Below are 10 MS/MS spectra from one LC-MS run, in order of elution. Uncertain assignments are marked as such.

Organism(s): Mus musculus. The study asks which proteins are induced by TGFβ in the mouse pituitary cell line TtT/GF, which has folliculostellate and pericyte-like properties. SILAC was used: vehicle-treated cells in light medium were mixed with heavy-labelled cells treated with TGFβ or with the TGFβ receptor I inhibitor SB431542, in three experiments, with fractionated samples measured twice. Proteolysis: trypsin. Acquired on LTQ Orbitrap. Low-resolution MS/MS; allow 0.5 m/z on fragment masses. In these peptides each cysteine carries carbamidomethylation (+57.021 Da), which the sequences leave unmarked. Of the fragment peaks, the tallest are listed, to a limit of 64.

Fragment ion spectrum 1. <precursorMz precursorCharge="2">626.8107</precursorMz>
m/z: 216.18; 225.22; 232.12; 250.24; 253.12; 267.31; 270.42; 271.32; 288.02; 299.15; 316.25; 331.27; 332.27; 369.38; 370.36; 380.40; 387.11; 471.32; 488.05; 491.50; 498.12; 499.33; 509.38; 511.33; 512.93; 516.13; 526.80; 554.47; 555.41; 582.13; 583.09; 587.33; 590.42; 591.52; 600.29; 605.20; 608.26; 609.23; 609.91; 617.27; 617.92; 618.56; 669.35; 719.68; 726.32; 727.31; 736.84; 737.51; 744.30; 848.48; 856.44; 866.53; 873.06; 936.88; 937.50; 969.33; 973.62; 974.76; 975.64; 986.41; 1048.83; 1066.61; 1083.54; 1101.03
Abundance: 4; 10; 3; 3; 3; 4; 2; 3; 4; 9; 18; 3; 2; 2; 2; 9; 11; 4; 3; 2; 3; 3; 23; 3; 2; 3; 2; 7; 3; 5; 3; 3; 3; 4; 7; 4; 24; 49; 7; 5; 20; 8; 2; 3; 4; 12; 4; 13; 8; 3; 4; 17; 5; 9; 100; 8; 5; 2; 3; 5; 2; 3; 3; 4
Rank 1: WEAEEVELNK(+6.02), probability 99%
Mass error: -0.8 ppm; Stretches of unproven order: N9-K10
Identified fragments: {"267.31": "y2 +NK(+6.02)", "380.40": "y3 +L", "509.38": "y4 +E", "608.26": "y5 +V", "737.51": "y6 +E", "866.53": "y7 +E", "937.50": "y8 +A", "1066.61": "y9 +E", "316.25": "b2 +WE", "387.11": "b3 +A", "516.13": "b4 +E", "744.30": "b6 +EV", "986.41": "b8 +EL", "250.24": "y2-NH3", "590.42": "y5-H2O", "848.48": "y7-H2O", "299.15": "b2-NH3", "498.12": "b4-H2O", "726.32": "b6-H2O", "1083.54": "b9-NH3", "288.02": "a2", "617.92": "precursor-H2O 2+"}

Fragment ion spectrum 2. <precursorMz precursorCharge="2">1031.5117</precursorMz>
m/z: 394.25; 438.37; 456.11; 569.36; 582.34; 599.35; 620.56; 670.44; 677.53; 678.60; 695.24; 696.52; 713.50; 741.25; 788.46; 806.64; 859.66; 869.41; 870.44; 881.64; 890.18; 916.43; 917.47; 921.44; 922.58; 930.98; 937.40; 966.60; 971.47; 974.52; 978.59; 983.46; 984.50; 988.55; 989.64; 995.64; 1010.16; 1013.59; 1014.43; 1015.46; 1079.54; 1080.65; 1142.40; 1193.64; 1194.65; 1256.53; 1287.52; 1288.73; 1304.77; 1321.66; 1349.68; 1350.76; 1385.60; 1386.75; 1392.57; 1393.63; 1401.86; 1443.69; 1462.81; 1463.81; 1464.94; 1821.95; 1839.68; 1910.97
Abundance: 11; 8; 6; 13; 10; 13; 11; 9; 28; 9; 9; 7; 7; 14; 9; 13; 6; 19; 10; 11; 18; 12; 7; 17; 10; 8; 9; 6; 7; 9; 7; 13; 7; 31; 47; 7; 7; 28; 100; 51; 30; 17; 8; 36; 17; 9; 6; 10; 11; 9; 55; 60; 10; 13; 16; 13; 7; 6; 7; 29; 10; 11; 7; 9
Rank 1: LAVWEAAQNGTDEGPEGLAK(+6.02), probability 99%
Mass error: -1.1 ppm; Stretches of unproven order: L1-V3, W4-E5, G10-T11, P15-E16, G17-K20
Identified fragments: {"394.25": "y4", "620.56": "y6 +PE", "677.53": "y7 +G", "806.64": "y8 +E", "921.44": "y9 +D", "1079.54": "y11 +GT", "1193.64": "y12 +N", "1321.66": "y13 +Q", "1392.57": "y14 +A", "1463.81": "y15 +A", "890.18": "y17 2+ +WE", "599.35": "b5", "670.44": "b6 +A", "741.25": "b7 +A", "869.41": "b8 +Q", "983.46": "b9 +N", "1256.53": "b12 +GTD", "1385.60": "b13 +E", "788.46": "y8-H2O", "966.60": "b9-NH3", "1821.95": "b18-NH3", "713.50": "a7", "678.60": "y7 13C", "870.44": "b8 13C", "922.58": "y9 13C", "984.50": "b9 13C", "1080.65": "y11 13C", "1194.65": "y12 13C", "1393.63": "y14 13C", "1464.94": "y15 13C"}

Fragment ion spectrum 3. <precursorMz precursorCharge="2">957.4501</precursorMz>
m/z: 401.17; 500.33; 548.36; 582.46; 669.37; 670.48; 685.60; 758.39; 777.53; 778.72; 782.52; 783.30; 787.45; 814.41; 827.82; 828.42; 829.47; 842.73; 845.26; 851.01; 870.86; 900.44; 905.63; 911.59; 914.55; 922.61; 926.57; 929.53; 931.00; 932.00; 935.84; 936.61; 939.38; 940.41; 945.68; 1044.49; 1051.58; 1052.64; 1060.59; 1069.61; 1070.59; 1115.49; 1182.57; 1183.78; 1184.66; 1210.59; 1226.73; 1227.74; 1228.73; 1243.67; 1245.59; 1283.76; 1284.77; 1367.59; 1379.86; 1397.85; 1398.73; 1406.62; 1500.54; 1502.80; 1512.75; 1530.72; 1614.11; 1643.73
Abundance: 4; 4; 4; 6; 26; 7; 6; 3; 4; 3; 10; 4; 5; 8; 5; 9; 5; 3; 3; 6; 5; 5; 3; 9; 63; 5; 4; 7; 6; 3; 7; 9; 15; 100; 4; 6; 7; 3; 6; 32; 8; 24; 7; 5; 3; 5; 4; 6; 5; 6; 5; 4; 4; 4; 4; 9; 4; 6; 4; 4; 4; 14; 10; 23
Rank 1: WNTDNTLGTEISWENK(+6.02), probability 99%
Mass error: -2.2 ppm; Stretches of unproven order: W1-T3, T6-L7, G8-T9, W13-K16
Identified fragments: {"582.46": "y4", "669.37": "y5 +S", "782.52": "y6 +I", "911.59": "y7 +E", "1069.61": "y9 +GT", "1283.76": "y11 +TL", "1397.85": "y12 +N", "1512.75": "y13 +D", "1245.59": "b11", "1051.58": "y9-H2O", "1379.86": "y12-H2O", "500.33": "b4-NH3", "828.42": "b7-NH3", "1115.49": "b10-NH3", "1227.74": "b11-H2O", "670.48": "y5 13C", "829.47": "b7-NH3 13C", "1070.59": "y9 13C", "1398.73": "y12 13C"}

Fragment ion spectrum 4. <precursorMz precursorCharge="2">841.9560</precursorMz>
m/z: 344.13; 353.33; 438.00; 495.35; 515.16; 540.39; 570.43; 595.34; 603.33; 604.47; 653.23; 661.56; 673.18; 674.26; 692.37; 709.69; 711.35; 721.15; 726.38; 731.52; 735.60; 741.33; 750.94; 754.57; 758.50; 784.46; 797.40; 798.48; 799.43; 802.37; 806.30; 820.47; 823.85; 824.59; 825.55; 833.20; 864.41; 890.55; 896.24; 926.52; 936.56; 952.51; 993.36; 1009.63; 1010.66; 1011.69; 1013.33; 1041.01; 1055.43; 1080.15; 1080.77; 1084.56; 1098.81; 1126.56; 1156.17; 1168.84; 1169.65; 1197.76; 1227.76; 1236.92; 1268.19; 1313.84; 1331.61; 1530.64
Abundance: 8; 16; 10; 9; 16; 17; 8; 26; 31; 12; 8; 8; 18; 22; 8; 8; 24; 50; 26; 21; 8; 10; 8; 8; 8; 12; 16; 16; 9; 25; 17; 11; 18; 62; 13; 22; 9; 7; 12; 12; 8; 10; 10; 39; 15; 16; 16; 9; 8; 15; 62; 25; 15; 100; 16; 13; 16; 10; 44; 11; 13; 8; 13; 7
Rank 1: LADFGVAGQLTDTQIK(+6.02), probability 99%
Mass error: -0.5 ppm; Stretches of unproven order: L1-D3, G5-V6, T11-D12, T13-I15
Identified fragments: {"495.35": "y4", "711.35": "y6 +TD", "824.59": "y7 +L", "952.51": "y8 +Q", "1009.63": "y9 +G", "1080.77": "y10 +A", "1236.92": "y12 +GV", "692.37": "y13 2+ +F", "603.33": "b6", "674.26": "b7 +A", "731.52": "b8 +G", "1530.64": "b15", "1055.43": "b11-H2O", "833.20": "precursor-H2O 2+", "604.47": "b6 13C", "825.55": "y7 13C", "1010.66": "y9 13C"}

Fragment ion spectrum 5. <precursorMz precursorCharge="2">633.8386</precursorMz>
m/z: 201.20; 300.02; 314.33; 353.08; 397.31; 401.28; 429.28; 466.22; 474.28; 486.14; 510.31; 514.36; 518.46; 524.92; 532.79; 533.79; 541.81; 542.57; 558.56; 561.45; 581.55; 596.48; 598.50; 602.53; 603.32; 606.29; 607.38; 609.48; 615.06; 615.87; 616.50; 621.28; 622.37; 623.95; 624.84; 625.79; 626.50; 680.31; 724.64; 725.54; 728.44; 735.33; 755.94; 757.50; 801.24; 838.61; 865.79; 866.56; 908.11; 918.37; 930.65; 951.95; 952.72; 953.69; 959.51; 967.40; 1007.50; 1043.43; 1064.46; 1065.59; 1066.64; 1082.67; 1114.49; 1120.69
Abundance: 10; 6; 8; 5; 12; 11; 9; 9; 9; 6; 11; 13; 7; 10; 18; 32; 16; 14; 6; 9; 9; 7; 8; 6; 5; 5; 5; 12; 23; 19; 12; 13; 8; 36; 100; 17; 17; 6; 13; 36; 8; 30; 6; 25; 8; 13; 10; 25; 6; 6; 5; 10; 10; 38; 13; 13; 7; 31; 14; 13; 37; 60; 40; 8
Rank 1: AEIDLVCELAK(+6.02), probability 99%
Mass error: -0.5 ppm; Stretches of unproven order: none
Identified fragments: {"466.22": "y4", "626.50": "y5 +C", "725.54": "y6 +V", "838.61": "y7 +L", "953.69": "y8 +D", "1066.64": "y9 +I", "533.79": "y9 2+", "598.50": "y10 2+ +E", "201.20": "b2 +AE", "314.33": "b3 +I", "429.28": "b4 +D", "930.65": "b8", "1043.43": "b9 +L", "1114.49": "b10 +A", "609.48": "y5-NH3", "401.28": "a4", "624.84": "precursor-H2O 2+"}

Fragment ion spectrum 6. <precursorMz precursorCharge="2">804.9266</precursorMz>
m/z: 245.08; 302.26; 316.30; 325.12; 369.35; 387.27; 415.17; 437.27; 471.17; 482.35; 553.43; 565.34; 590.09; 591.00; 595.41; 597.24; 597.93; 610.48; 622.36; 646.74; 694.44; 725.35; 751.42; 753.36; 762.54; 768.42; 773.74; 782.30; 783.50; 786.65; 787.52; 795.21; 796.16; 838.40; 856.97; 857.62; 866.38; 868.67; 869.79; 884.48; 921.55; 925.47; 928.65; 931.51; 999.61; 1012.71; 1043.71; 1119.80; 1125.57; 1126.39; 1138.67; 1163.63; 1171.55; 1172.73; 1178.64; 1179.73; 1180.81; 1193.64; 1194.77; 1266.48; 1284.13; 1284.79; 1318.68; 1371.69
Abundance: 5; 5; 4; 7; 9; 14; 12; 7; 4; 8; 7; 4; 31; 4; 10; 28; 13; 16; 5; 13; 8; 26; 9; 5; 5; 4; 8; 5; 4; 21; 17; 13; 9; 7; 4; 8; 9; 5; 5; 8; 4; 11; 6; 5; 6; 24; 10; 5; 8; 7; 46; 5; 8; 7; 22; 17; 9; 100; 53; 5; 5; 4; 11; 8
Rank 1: LAVEALSSLDGDLSGR(+6.02), probability 99%
Mass error: -4.7 ppm; Stretches of unproven order: L1-A5, G15-R16
Identified fragments: {"325.12": "y3 +SGR(+6.02)", "553.43": "y5 +DL", "610.48": "y6 +G", "725.35": "y7 +D", "838.40": "y8 +L", "925.47": "y9 +S", "1012.71": "y10 +S", "1125.57": "y11 +L", "597.24": "b6", "884.48": "b9 +SSL", "999.61": "b10 +D", "1171.55": "b12 +GD", "1284.79": "b13 +L", "1371.69": "b14 +S", "1178.64": "y12-H2O", "590.09": "y12-H2O 2+", "753.36": "b8-H2O", "866.38": "b9-H2O", "1126.39": "y11 13C", "1172.73": "b12 13C", "1179.73": "y12-H2O 13C"}

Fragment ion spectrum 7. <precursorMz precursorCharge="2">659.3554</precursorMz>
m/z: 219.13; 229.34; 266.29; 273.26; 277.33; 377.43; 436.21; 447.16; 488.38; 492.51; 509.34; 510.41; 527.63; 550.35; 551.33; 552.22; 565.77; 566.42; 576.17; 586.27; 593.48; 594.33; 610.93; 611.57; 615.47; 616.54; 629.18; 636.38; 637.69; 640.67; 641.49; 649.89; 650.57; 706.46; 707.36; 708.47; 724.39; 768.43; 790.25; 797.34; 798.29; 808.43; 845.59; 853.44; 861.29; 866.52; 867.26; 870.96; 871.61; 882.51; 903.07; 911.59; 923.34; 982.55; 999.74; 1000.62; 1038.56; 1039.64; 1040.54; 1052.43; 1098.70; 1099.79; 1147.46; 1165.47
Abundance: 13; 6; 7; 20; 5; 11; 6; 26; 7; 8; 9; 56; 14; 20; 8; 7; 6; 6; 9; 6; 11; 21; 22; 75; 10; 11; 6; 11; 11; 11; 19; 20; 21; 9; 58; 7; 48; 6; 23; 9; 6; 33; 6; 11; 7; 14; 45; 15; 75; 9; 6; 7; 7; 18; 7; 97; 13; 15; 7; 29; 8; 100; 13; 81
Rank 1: AFVEFLTDEIK(+6.02), probability 99%
Mass error: +0.2 ppm; Stretches of unproven order: A1-F2
Identified fragments: {"266.29": "y2 +IK(+6.02)", "510.41": "y4 +DE", "611.57": "y5 +T", "724.39": "y6 +L", "871.61": "y7 +F", "436.21": "y7 2+", "1000.62": "y8 +E", "1099.79": "y9 +V", "550.35": "y9 2+", "219.13": "b2 +AF", "447.16": "b4 +VE", "594.33": "b5 +F", "707.36": "b6 +L", "808.43": "b7 +T", "923.34": "b8 +D", "1052.43": "b9 +E", "1165.47": "b10 +I", "706.46": "y6-H2O", "853.44": "y7-H2O", "982.55": "y8-H2O", "576.17": "b5-H2O", "1147.46": "b10-H2O", "566.42": "a5", "650.57": "precursor-H2O 2+", "708.47": "b6 13C"}

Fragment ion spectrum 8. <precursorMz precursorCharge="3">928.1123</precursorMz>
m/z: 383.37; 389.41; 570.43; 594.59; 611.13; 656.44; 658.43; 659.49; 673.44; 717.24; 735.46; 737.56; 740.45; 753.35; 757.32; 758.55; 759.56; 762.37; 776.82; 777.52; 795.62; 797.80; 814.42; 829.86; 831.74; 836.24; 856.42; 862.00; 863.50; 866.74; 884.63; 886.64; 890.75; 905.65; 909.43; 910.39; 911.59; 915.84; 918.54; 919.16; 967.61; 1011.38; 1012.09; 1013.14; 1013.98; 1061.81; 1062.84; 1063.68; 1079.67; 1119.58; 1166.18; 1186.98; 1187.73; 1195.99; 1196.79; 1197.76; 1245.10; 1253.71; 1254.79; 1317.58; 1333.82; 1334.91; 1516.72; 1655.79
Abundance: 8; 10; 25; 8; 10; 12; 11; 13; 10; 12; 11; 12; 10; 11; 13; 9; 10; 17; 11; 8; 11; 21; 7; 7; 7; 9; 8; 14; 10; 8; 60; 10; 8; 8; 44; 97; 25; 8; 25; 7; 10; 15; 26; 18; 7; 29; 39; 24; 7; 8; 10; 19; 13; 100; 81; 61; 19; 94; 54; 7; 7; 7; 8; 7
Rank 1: ICDPGLTSFEPEALGNLVEGMDFHK(+6.02), probability 45%
Identified fragments: {"740.45": "y6", "890.75": "y24 3+", "656.44": "b6", "757.32": "b7 +T", "884.63": "y24-H2O 3+"}

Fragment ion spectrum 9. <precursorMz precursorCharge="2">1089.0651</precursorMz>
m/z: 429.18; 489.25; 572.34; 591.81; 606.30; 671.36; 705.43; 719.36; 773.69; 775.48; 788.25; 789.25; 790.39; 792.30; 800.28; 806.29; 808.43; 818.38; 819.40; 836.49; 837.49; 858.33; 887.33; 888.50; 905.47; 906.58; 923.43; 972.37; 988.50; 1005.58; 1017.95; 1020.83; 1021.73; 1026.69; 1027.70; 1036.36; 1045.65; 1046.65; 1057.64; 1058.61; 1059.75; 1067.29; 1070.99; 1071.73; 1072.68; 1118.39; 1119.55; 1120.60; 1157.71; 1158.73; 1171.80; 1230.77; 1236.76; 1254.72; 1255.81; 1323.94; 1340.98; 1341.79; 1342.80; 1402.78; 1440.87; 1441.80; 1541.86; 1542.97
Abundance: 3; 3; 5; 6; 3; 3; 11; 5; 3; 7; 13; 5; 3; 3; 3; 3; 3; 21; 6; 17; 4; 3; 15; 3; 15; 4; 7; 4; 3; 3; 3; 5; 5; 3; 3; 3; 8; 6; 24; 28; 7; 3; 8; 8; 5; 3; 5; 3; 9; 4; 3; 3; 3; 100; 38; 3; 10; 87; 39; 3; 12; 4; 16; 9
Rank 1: FPDYLTVSPPIGDLQAFYK(+6.02), probability 90%
Mass error: -1.4 ppm; Stretches of unproven order: F1-L5, P10-I11, G12-D13, L14-K19
Identified fragments: {"775.48": "y6", "1157.71": "y10", "1254.72": "y11 +P", "1341.79": "y12 +S", "671.36": "y12 2+", "1440.87": "y13 +V", "1541.86": "y14 +T", "836.49": "b7", "923.43": "b8 +S", "1230.77": "b11 +PPI", "1402.78": "b13 +GD", "1236.76": "y11-H2O", "719.36": "b6-H2O", "818.38": "b7-H2O", "905.47": "b8-H2O", "808.43": "a7", "819.40": "b7-H2O 13C", "837.49": "b7 13C", "906.58": "b8-H2O 13C", "1158.73": "y10 13C", "1255.81": "y11 13C", "1342.80": "y12 13C", "1441.80": "y13 13C", "1542.97": "y14 13C"}

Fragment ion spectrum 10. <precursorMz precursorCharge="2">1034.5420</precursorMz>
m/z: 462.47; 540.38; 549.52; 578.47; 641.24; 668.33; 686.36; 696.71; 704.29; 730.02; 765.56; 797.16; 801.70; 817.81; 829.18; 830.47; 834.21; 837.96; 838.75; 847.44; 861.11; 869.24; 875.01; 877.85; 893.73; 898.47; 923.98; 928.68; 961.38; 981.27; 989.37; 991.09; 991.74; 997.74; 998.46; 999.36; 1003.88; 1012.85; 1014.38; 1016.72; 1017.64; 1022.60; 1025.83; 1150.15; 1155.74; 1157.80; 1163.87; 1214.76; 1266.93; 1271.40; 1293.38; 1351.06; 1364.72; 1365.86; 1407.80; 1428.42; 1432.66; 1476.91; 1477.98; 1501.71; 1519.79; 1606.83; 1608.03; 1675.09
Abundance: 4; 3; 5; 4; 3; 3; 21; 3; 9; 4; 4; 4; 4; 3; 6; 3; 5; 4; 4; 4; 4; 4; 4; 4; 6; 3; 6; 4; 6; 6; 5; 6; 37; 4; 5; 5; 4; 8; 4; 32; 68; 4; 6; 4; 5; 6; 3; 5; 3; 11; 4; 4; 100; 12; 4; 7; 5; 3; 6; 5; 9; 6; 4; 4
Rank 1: MGESWIPEDLLTFSPVLK(+6.02), probability 50%
Identified fragments: {"462.47": "y4", "549.52": "y5 +S", "1364.72": "y12", "1477.98": "y13 +I", "704.29": "b6", "1271.40": "b11", "1519.79": "b13 +TF", "1606.83": "b14 +S", "686.36": "b6-H2O", "1501.71": "b13-H2O", "1365.86": "y12 13C", "1608.03": "b14 13C"}